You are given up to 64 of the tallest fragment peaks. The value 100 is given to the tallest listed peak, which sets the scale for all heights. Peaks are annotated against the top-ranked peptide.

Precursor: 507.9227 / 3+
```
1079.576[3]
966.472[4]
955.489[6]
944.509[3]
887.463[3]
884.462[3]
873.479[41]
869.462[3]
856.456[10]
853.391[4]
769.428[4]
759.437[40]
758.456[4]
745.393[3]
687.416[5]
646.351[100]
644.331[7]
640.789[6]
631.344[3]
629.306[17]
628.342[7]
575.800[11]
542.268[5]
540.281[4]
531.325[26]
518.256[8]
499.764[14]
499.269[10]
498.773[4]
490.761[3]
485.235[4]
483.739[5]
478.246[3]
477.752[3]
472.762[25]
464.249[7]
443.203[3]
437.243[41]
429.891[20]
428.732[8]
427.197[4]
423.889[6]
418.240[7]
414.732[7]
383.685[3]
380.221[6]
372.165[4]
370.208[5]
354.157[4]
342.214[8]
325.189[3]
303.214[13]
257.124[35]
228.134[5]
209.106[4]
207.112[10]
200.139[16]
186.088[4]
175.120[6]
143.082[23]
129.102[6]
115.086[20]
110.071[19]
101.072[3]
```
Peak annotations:
y1 +R 175.120
y4 +THE 542.268
y5 +S 629.306
y6^2 +H 383.685
y7 +S 853.391
y7^2 427.197
y8 +L 966.472
y8^2 483.739
y9 +I 1079.576
y9^2 540.281
y10^2 +A 575.800
y11^2 +H 644.331
y11^3 429.891
b3 +SFH 372.165
b4 +A 443.203
b9^2 490.761
b3-H2O 354.157
a2 207.112
imm H 110.071
Match: SFHAILSHSTHER (very high, 99%)
Modified residues: none | Molecular formula: C66H100N22O20 | Matched intensity: 19% | Neutral mass: 1520.746 Da
Likely co-fragmented peptide: AANIDLDRK [z=2] - b2 143.082, b3 257.124, y2 303.214, b4 370.208, y3 418.240, b5 485.235, y4 531.325, y5 646.351, y6 759.437, y7 873.479, y8 944.509

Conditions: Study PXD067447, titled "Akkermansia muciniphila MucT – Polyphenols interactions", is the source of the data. The sample originates from Akkermansia muciniphila ATCC BAA-835. Recorded for this sample: strain: MucT (ATCC BAA-835); material: cells; medium: basal medium; treatment: vehicle control; time: 21 h. The sample was digested using trypsin. Acquired on Orbitrap Exploris 480 with HCD.